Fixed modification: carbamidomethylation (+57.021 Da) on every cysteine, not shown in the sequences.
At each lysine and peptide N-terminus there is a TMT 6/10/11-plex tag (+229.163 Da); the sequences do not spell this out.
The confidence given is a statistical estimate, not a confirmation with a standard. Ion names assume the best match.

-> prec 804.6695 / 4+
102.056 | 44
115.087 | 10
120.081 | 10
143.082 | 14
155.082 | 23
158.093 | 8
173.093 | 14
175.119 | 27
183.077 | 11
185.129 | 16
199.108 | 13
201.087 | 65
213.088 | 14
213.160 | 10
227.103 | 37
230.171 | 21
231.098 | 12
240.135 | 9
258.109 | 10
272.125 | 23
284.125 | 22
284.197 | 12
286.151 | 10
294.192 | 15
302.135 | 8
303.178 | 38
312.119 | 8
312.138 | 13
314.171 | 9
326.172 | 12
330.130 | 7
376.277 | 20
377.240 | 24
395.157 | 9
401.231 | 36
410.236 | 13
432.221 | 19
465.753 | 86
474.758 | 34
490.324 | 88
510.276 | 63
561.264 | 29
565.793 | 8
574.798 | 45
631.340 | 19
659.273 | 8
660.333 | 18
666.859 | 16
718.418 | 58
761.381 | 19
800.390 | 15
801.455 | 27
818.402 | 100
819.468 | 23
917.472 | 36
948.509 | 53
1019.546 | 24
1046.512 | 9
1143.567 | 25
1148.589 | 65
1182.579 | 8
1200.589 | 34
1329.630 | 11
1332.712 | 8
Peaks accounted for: 175.119 [y1+]; 303.178 [y2+]; 432.221 [y3+]; 561.264 [y4+]; 660.333 [y5+]; 761.381 [y6+]; 818.402 [y7+]; 917.472 [y8+]; 1046.512 [y9+]; 1143.567 [y10+]; 1200.589 [y11+]; 1329.630 [y12+]; 377.240 [b1+]; 490.324 [b2+]; 718.418 [b4+]; 819.468 [b5+]; 948.509 [b6+]; 1019.546 [b7+]; 1148.589 [b8+]; 1332.712 [b10+]; 158.093 [y1-NH3+]; 286.151 [y2-NH3+]; 800.390 [y7-H2O+]; 1182.579 [y11-H2O+]; 801.455 [b5-H2O+]; 115.087 [internal-AA-CO]; 143.082 [internal-AA]; 155.082 [internal-GP]; 173.093 [internal-EA-CO]; 183.077 [internal-EA-H2O]; 185.129 [internal-LA]; 199.108 [internal-PE-CO]; 201.087 [internal-EA]; 213.088 [internal-TE-H2O]; 213.160 [internal-VL]; 227.103 [internal-PE]; 231.098 [internal-TE]; 258.109 [internal-EQ]; 272.125 [internal-AAE]; 284.125 [internal-EGP]; 284.197 [internal-LAV]; 302.135 [internal-TEA]; 312.119 [internal-EAE-H2O]; 314.171 [internal-AEL]; 326.172 [internal-PEV]; 330.130 [internal-EAE]; 659.273 [internal-PMTEAE]; 102.056 [imm. E]; 120.081 [imm. F]; 230.171 [whole tag]
Assignment: FLPMTEAELAVLAAEAEGPEVGTVEEQR - 99%
Modifications: only the fixed ones | Formula: C138[13C]4H228N33[15N]O48S | Calculated mass: 3214.6271 Da | Source protein: Perilipin-5 (Plin5, Q8BVZ1) | Organism: Mus musculus | Order not shown by the fragments: P3-M4, L9-A10, V11-A16

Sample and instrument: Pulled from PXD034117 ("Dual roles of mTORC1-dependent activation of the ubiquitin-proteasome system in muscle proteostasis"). Sample source (organism): Mus musculus. Recorded for this sample: material: skeletal muscle. The enzyme used for digestion was trypsin. Mass spectrometer: Q Exactive HF.